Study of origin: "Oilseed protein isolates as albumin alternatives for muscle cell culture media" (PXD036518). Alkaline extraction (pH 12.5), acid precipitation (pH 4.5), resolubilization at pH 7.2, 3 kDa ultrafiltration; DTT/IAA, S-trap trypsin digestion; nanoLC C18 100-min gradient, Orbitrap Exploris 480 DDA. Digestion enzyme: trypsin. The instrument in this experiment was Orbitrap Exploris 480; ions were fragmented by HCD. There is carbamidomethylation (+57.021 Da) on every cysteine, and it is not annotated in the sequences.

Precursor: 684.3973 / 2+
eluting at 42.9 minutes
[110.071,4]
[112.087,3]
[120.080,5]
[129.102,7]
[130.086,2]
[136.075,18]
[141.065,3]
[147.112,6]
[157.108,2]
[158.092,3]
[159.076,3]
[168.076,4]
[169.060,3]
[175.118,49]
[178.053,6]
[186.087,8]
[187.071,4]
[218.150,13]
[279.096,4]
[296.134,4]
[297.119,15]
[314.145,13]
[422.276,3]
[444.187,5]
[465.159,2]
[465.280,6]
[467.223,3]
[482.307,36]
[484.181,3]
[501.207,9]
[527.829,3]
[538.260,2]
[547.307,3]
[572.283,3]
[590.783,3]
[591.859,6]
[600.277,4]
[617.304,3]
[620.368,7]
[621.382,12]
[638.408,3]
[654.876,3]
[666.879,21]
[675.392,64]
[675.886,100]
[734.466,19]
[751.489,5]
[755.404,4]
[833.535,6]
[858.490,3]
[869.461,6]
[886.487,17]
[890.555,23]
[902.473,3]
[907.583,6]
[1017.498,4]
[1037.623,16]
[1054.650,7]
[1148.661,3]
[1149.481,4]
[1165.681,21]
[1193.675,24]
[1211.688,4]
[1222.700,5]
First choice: QGQFGVIRPPLR
Conf.: firm
Mods: none; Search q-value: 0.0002; Neutral mass: 1366.780 Da; Stretches of unproven order: G5-V6, P9-L11
Fragment annotation: 112.087 = R-NH3 immonium; 120.080 = F immonium; 157.108 = y1-H2O; 158.092 = a2; 168.076 = b2-H2O; 169.060 = b2-NH3; 175.118 = y1; 186.087 = b2; 296.134 = b3-H2O; 297.119 = b3-NH3; 314.145 = b3; 444.187 = b4-NH3; 465.280 = y4-NH3; 482.307 = y4; 501.207 = b5-NH3; 527.829 = y9(2+); 591.859 = y10(2+); 600.277 = b6-NH3; 617.304 = b6; 620.368 = y11(2+); 621.382 = y5-NH3; 638.408 = y5; 675.392 = prec-H2O(2+); 675.886 = prec-NH3(2+); 734.466 = y6-NH3; 751.489 = y6; 833.535 = y7-NH3; 858.490 = a8; 869.461 = b8-NH3; 886.487 = b8; 890.555 = y8-NH3; 907.583 = y8; 1037.623 = y9-NH3; 1054.650 = y9; 1165.681 = y10-NH3; 1193.675 = b11; 1222.700 = y11-NH3